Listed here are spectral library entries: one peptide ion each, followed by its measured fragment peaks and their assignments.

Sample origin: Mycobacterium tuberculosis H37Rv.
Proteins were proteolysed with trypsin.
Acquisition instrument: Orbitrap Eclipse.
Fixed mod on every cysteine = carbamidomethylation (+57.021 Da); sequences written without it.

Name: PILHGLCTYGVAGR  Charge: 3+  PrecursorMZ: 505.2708
110.071	377	imm. H
115.086	83	?
120.081	574	?
129.102	553	?
130.086	103	?
136.076	649	imm. Y
143.118	421	?
147.113	146	?
147.654	93	?
147.666	289	?
158.093	168	y1-NH3
159.092	186	?
169.134	84	?
171.113	134	?
173.129	173	?
175.119	604	y1
181.666	85	?
183.149	229	a2
187.145	136	?
197.129	122	?
207.113	746	?
213.088	129	?
215.139	113	?
226.119	161	?
226.156	89	?
231.147	115	b4++
233.165	118	?
235.109	260	?
237.125	100	?
244.166	497	?
254.150	103	?
258.145	102	?
259.659	120	b5++
261.158	118	?
265.119	95	?
274.188	89	?
286.051	298	?
286.149	101	y3-NH3
302.152	87	?
302.203	237	?
303.177	295	y3
304.160	85	?
308.173	103	int. LHG
315.206	118	?
318.180	100	?
319.157	205	?
325.187	134	?
329.206	137	?
330.189	107	?
331.177	95	?
333.188	116	?
350.712	118	?
354.676	85	?
364.716	128	?
382.179	129	?
387.198	175	?
400.987	147	?
402.246	138	y4
405.214	119	?
418.996	113	?
419.232	96	?
431.262	173	?
437.729	89	b8-H2O++
459.269	999	y5
461.284	96	b4
472.564	98	?
474.270	119	?
500.286	165	?
518.312	204	b5
544.343	137	?
546.252	161	?
572.318	116	?
573.333	108	?
599.354	94	?
622.331	356	y6
631.390	193	b6
651.305	152	?
653.328	256	?
662.390	258	?
686.389	175	?
691.398	201	?
708.339	133	?
708.852	122	?
722.409	98	?
723.385	236	y7
756.430	95	?
768.358	318	?
769.349	89	?
775.472	198	?
788.440	108	?
789.447	124	?
809.447	88	?
838.488	102	?
839.445	144	?
854.509	388	?
875.464	109	?
883.403	116	y8
954.433	279	?
1091.499	184	?
1190.571	85	y11
Confidence: 99%

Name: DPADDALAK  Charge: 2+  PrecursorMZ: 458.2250
120.080	62	?
125.071	35	?
127.086	41	?
129.102	358	y1-H2O
130.086	167	y1-NH3
133.086	50	?
141.066	35	?
141.102	52	?
147.112	231	y1
155.081	57	?
157.133	45	?
158.092	34	?
159.076	58	?
167.081	53	?
169.133	82	?
170.117	89	?
175.119	168	?
181.657	46	?
185.091	247	a2
185.129	28	?
185.165	30	?
187.143	48	?
196.059	35	?
197.128	71	?
199.107	231	?
200.139	37	y2-H2O
201.122	33	y2-NH3
209.094	31	?
213.087	122	b2
217.081	62	?
218.150	160	y2
226.118	222	?
227.102	169	?
228.133	32	?
243.144	30	?
244.128	89	?
246.180	53	?
249.087	36	?
261.155	237	?
266.113	32	b3-H2O
272.172	57	?
284.124	66	b3
284.159	39	?
302.098	98	?
312.155	92	?
328.114	60	?
330.193	31	?
331.195	54	?
331.234	59	y3
342.129	263	?
346.126	78	?
373.135	99	?
374.239	91	?
399.150	58	b4
399.705	69	?
400.199	57	?
400.708	145	y8++
402.271	100	y4
403.229	37	?
408.647	51	?
408.709	999	?
415.185	55	?
425.166	94	?
432.254	49	?
441.195	39	?
441.254	32	?
443.177	170	?
470.190	29	?
475.287	173	?
486.219	31	?
489.718	29	?
510.257	32	?
517.297	75	y5
528.267	145	?
529.311	42	?
538.253	64	?
556.261	77	?
557.250	35	?
557.345	45	?
566.297	27	?
572.301	36	?
573.291	27	?
585.208	36	?
590.315	365	?
600.343	83	?
632.326	123	y6
653.273	52	?
670.303	64	?
671.292	73	?
671.397	34	?
701.346	74	?
702.347	82	?
703.361	271	y7
713.352	82	?
719.357	571	?
728.331	80	?
742.418	59	?
743.431	43	?
799.382	41	?
816.410	378	?
Confidence: 99%